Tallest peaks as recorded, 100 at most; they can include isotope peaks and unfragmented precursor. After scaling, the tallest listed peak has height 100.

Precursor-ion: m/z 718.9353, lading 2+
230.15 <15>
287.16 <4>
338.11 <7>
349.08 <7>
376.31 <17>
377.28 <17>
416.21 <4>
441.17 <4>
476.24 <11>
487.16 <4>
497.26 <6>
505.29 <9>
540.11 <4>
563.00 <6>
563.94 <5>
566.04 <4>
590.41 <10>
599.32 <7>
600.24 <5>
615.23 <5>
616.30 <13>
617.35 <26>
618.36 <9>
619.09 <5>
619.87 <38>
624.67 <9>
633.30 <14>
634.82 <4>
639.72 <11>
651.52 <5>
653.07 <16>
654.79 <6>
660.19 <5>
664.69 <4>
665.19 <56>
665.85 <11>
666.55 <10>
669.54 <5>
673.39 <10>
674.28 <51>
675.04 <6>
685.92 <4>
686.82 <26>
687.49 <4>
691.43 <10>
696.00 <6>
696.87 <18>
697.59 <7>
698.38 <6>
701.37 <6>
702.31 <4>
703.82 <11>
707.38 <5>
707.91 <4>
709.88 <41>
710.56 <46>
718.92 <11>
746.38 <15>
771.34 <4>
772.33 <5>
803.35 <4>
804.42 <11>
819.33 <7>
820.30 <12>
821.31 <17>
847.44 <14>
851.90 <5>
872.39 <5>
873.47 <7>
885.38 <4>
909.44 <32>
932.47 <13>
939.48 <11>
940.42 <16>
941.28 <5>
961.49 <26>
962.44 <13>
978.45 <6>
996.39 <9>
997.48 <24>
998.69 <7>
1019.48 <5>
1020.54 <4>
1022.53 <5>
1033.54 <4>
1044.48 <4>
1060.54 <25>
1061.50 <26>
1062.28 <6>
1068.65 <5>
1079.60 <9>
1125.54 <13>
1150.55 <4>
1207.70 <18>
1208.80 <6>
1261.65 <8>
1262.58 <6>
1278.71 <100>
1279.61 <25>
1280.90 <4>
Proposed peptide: (tmt)-FVNTLQEK(tmt)
Confidence: very strong, 99%
Precursor mass error: +8.3 ppm
Cleavages seen: 7 of 7
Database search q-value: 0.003
Source protein: Aspartate aminotransferase (aspC, P00509)
Location: 325-332
Species: Escherichia coli
Neutral mass: 1435.856 Da
Residues whose order the peaks leave open: none
Fragment ions: 376.31 y1 | 476.24 b2 | 487.16 y2-H2O | 505.29 y2 | 590.41 b3 | 615.23 y3-H2O | 616.30 y3-NH3 | 633.30 y3 | 673.39 b4-H2O | 674.28 b4-NH3 | 691.43 b4 | 709.88 parent-H2O++ | 746.38 y4 | 804.42 b5 | 847.44 y5 | 932.47 b6 | 961.49 y6 | 962.44 y6 isotope | 1033.54 a7 | 1044.48 b7-NH3 | 1060.54 y7 | 1061.50 b7

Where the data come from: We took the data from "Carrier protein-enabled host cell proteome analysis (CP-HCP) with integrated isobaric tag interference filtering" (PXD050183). Source species: Escherichia coli. Recorded for this sample: strain: DH5-alpha; material: cell lysate digest; medium: LB broth. The protein sample was treated with trypsin for digestion. The mass spectrometer used was Orbitrap Fusion, with CID as the fragmentation method. MS2 resolution: low (0.5 m/z tolerance).